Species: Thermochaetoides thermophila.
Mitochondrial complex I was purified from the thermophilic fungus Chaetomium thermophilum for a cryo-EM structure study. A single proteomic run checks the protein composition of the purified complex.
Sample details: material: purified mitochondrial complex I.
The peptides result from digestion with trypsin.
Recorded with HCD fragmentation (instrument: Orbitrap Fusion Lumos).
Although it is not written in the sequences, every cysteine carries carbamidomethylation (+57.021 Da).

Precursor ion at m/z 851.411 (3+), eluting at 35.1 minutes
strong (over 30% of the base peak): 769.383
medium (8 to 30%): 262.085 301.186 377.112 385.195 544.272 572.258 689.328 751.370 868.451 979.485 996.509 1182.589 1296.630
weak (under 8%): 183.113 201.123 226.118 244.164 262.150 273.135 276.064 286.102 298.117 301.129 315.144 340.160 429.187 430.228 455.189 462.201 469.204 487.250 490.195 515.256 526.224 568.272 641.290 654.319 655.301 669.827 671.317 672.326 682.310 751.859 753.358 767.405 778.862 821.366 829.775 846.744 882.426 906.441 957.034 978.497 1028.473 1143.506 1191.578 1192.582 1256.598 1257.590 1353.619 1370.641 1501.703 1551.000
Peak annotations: 244.164 (y2); 301.186 (y3); 430.228 (y4); 487.250 (y5); 544.272 (y6); 672.326 (y7); 769.383 (y8); 385.195 (y8++); 868.451 (y9); 996.509 (y10); 1182.589 (y11); 1296.630 (y12); 262.085 (b2); 377.112 (b3); 490.195 (b4); 689.328 (b6); 1028.473 (b9); 1143.506 (b10); 572.258 (b10++); 1256.598 (b11); 1370.641 (b12); 778.862 (b13++); 654.319 (y7-H2O); 655.301 (y7-NH3); 751.370 (y8-H2O); 978.497 (y10-H2O); 979.485 (y10-NH3); 671.317 (b6-H2O); 1353.619 (b12-NH3); 462.201 (a4); 226.118 (internal PQ); 273.135 (internal NW-CO); 276.064 (internal CD); 301.129 (internal NW); 315.144 (internal WQ); 340.160 (internal PNQ); 429.187 (internal NWQ); 455.189 (internal PNQD); 469.204 (internal PQGGE); 526.224 (internal PQGGEG); 568.272 (internal PNQDI); 682.310 (internal PNQDIN); 1257.590 (b11 isotope)
Match: TCDIKAPNQDINWQVPQGGEGPK (0.99)
Chemical formula: C109H170N32O37S; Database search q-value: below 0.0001; From protein: Electron transfer flavoprotein-ubiquinone oxidoreductase (CTHT_0042730, G0SAL7); Location: 617-639